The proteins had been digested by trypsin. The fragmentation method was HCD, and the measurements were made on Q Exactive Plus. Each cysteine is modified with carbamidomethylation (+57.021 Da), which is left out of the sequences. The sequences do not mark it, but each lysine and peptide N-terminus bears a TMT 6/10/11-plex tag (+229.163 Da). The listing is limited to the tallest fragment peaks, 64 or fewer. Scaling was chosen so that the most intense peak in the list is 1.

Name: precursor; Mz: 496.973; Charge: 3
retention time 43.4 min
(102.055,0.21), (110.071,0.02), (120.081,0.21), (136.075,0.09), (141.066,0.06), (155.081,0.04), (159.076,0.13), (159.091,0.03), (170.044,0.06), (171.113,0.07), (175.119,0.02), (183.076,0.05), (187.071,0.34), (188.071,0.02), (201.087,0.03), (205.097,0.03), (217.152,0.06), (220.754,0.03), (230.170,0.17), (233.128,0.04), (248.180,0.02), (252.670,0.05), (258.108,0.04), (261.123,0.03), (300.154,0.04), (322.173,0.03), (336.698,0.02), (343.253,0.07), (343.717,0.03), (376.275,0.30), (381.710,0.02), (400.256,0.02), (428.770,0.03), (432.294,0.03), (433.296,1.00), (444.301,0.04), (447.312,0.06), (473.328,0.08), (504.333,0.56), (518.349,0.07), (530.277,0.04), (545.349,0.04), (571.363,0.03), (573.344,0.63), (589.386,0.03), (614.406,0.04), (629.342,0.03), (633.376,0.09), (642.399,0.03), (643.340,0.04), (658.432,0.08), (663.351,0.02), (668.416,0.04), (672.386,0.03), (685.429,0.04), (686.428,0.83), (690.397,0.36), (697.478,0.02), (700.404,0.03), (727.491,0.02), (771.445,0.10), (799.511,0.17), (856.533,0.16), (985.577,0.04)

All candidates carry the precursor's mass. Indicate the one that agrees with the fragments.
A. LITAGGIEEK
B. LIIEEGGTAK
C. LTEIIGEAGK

LTEIIGEAGK, choice C. Totals of matched b and y ions: 2 for A, 3 for B and 14 for C.

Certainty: very strong
Interpreted peaks:
| m/z | ion |
|---|---|
| 433.296 | y2 |
| 686.428 | b4 |
| 573.344 | b3 |
| 504.333 | y3 |
| 690.397 | y5 |
| 187.071 | internal GE |
| 376.275 | y1 |
| 102.055 | immonium E |
| 230.170 | cleaved tag |
| 799.511 | b5 |
| 856.533 | b6 |
| 159.076 | internal GE-CO |
| 633.376 | y4 |
| 658.432 | a4 |
| 171.113 | internal IG |
| 343.253 | b1 |
| 217.152 | y2^2 |
| 183.076 | internal EA-H2O |
| 252.670 | y3^2 |
| 985.577 | b7 |
| 258.108 | internal GEA |
| 300.154 | internal IGE |
| 668.416 | b4-H2O |
| 444.301 | b2 |
| 545.349 | a3 |
| 672.386 | y5-H2O |
| 201.087 | internal EA |
| 336.698 | y5-H2O^2 |